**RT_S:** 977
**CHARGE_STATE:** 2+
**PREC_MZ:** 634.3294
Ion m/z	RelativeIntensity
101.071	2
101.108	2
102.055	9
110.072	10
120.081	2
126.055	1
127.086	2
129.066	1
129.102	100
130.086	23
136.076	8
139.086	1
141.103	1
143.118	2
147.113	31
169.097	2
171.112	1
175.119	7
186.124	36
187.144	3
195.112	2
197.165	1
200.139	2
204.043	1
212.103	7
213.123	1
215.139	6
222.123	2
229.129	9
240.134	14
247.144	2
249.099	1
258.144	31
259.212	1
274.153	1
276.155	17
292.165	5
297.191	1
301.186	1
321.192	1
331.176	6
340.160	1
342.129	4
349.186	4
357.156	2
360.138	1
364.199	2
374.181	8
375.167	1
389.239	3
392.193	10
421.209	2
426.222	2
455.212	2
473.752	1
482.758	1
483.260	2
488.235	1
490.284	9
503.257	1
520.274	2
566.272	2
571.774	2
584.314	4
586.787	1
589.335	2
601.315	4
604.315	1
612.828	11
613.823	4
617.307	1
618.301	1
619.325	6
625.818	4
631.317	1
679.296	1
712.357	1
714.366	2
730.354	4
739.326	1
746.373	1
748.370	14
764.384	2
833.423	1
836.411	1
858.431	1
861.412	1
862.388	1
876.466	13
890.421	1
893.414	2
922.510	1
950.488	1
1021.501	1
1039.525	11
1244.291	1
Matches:
#1 [+43.0058]-GKYKEETIEK | 99%
Chemical formula: C55H90N14O20 | Monoisotopic mass: 1266.6456 Da | Protein match: Large ribosomal subunit protein uL24 (RPL26, P61254) | Residues: 133-142 | Taxon: Homo sapiens | Precursor neutral mass: 1266.644 Da | Order not fixed by the main ion series: none
Matched peaks: y1 147.11, y2 276.16, y3 389.24, y4 490.28, y5 619.33, y6 748.37, y7 876.47, y8 1039.53, y8++ 520.27, y9++ 584.31, b2 229.13, b3 392.19, y1-H2O 129.10, y1-NH3 130.09, y2-H2O 258.14, y5-H2O 601.32, y6-H2O 730.35, b2-NH3 212.10, b3-H2O 374.18, b3-NH3 375.17, b4-NH3 503.26, b5-H2O 631.32, b7-H2O 861.41, b7-NH3 862.39, a3 364.20, p-NH3++ 625.82, internal TI-CO 187.14, internal TI 215.14, internal KY 292.17, internal EET-H2O 342.13, internal EET 360.14, internal YKE 421.21, internal KEET 488.24, immonium K 101.11, immonium E 102.06, immonium Y 136.08

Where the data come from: Sample source (organism): Homo sapiens. Conditions of this sample: material: lung tissue; clinical group: lung squamous cell carcinoma tumor; method: label-free LC-MS/MS, Q Exactive, basic reversed-phase fractionation; fraction: bRPLC fraction 06. Proteins were cut into peptides with trypsin. The fragmentation method was HCD.